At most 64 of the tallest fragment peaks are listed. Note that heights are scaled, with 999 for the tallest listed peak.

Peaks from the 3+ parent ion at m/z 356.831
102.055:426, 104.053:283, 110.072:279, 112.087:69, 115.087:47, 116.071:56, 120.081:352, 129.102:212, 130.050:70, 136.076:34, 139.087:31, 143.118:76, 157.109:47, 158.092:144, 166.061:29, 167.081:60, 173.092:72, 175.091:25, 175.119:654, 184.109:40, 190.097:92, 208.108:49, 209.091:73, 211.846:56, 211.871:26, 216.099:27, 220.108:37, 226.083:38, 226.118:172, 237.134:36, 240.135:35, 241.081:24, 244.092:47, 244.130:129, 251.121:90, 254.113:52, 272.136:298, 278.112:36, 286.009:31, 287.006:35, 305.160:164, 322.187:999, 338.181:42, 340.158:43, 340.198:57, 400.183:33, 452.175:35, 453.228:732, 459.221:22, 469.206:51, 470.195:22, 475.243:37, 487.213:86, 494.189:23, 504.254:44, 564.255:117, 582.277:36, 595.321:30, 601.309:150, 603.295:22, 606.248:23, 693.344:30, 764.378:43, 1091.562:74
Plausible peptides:
1) DKNEEMFR (99%)
Elemental formula: C44H69N13O16S
Theoretical neutral mass: 1067.4706 Da
Matched intensity: 64%
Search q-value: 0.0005
Measured neutral mass: 1067.471 Da
Residues the ladder does not order: D1-K2, N3-E4
Annotated peaks:
mz,ion
102.055,immonium E
104.053,immonium M
112.087,immonium R-NH3
120.081,immonium F
157.109,y1-H2O+
158.092,y1-NH3+
175.119,y1+
216.099,internal NE-CO
226.083,internal NE-H2O
226.118,b2-H2O+
244.092,internal NE
244.130,b2+
305.160,y2-NH3+
322.187,y2+
340.158,b3-H2O+
453.228,y3+
459.221,a4+
469.206,b4-H2O+
470.195,b4-NH3+
487.213,b4+
564.255,y4-H2O+
582.277,y4+

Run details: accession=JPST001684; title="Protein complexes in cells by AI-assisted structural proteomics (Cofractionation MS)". The sample analysed here came from Bacillus subtilis subsp. subtilis str. 168. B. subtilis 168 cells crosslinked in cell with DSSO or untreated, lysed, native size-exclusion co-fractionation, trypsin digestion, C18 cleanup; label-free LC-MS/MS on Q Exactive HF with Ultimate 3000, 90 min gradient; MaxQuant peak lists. Experimental condition: strain: 168. The digestion used trypsin.